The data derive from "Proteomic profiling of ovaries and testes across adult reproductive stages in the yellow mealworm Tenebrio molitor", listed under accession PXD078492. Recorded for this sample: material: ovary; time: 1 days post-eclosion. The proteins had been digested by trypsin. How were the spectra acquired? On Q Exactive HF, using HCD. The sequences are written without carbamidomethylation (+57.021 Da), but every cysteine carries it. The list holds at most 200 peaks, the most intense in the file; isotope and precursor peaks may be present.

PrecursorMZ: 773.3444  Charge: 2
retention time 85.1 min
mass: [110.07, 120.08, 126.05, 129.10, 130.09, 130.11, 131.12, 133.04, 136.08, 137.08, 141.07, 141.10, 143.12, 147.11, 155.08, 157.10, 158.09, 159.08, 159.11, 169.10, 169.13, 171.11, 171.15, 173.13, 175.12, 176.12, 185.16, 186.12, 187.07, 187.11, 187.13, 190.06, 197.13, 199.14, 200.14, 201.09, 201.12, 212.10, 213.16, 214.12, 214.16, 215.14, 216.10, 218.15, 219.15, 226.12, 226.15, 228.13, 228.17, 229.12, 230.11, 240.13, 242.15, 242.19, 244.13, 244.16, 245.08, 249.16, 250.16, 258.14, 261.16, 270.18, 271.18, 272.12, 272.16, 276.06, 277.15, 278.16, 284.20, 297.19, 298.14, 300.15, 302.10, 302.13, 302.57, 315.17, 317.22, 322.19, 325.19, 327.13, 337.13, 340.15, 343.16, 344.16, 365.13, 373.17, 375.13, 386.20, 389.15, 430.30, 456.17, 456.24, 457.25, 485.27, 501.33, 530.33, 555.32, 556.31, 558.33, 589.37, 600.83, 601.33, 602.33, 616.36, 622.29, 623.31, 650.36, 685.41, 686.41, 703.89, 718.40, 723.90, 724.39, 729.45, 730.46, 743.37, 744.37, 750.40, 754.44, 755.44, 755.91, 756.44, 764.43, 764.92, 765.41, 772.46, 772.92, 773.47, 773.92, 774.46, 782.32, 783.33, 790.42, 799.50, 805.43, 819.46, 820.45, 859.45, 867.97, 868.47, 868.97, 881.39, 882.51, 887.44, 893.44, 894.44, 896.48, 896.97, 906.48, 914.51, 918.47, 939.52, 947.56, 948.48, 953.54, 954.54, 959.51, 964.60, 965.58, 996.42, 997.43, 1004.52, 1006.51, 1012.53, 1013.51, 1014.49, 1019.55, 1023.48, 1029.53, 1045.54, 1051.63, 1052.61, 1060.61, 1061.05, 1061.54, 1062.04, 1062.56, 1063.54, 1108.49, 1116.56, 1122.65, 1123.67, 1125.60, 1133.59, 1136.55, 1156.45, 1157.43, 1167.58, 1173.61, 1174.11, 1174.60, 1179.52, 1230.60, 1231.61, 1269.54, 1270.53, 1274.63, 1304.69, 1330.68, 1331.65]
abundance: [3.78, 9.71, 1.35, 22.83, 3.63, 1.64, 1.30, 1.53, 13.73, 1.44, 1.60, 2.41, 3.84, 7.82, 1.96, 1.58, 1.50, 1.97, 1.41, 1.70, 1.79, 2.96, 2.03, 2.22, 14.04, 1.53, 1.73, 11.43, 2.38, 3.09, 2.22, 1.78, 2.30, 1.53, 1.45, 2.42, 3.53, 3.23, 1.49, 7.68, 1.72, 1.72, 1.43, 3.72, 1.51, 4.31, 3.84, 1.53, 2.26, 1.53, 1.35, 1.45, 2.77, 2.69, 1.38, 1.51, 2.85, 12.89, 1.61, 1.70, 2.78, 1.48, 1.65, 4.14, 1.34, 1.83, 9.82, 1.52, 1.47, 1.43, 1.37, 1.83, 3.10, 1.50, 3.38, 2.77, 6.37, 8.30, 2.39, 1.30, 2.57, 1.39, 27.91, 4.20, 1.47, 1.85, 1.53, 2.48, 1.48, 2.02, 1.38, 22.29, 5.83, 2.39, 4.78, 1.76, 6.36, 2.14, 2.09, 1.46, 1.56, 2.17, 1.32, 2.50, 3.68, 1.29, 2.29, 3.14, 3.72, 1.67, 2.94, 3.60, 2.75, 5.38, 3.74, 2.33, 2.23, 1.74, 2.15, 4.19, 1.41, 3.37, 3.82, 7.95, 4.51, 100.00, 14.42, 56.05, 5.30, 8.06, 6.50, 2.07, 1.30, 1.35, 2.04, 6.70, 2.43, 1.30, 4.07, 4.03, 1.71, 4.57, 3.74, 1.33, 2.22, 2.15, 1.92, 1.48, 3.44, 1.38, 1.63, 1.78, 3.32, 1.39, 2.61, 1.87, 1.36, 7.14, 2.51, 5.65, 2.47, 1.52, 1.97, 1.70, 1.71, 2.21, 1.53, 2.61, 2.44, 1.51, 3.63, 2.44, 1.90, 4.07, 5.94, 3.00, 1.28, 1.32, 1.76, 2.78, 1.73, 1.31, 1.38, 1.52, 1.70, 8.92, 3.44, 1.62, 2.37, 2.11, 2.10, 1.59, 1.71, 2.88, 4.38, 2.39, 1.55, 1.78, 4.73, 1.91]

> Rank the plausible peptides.
LYICDVCGQDFR
Estimated probability: 0.99

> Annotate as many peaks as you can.
y1	175.12
imm(Y)	136.08
a2	249.16
b2	277.15
imm(F)	120.08
y9	1156.45
y2	322.19
y6	782.32
y8	996.42
y7	881.39
y10	1269.54
y5	622.29
y8 13C	997.43
y6 13C	783.33
a2 13C	250.16
imm(C(cam))	133.04
int(CDV)	375.13
y1 13C	176.12
b2 13C	278.16
y1-NH3	158.09
int(ICD)	389.15
imm(Y) 13C	137.08

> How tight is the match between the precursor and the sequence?
We calculate m/z 773.3449, so the error is -0.6 ppm.